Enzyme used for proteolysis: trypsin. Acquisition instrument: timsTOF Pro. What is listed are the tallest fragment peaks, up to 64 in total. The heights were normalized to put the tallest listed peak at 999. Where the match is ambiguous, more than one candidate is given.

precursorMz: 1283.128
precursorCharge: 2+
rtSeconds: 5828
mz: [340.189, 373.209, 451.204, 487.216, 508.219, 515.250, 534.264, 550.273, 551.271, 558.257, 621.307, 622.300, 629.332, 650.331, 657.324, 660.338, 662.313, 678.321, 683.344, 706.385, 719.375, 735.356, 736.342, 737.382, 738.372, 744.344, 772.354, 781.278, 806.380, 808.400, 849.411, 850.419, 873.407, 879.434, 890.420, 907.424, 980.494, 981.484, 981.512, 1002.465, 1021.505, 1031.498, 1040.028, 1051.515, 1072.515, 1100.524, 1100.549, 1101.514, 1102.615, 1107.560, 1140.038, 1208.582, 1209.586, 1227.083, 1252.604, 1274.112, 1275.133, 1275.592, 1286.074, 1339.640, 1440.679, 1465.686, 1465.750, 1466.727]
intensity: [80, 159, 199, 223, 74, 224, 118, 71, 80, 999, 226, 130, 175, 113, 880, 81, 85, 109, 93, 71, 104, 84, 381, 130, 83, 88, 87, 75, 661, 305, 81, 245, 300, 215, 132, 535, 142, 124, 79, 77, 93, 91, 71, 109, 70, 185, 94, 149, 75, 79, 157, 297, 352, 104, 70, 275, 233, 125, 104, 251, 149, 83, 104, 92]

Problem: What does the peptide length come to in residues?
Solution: A total of 26 residues.

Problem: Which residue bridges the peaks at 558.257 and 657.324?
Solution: A difference of 99.067 is observed; it matches valine (V), residue mass 99.068.

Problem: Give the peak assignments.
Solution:
mz,ion
534.264,y5
621.307,y6
678.321,y7
735.356,y8
806.380,y9
907.424,y10
1107.560,y12
1208.582,y13
1465.750,y16
1040.028,y22++
487.216,b4
558.257,b5
657.324,b6
772.354,b7
873.407,b8
1100.524,b10
1031.498,y22-NH3++
1339.640,b13-H2O
1440.679,b14-H2O
629.332,a6
1274.112,p-H2O++
373.209,internal-SLTA
1209.586,y13 isotope

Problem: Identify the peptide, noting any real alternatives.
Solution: {"(-17.03)-QDLFAVDTQVGTVTSLTAGGSGGSWK": 0.99}

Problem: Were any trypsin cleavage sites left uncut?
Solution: Zero missed sites.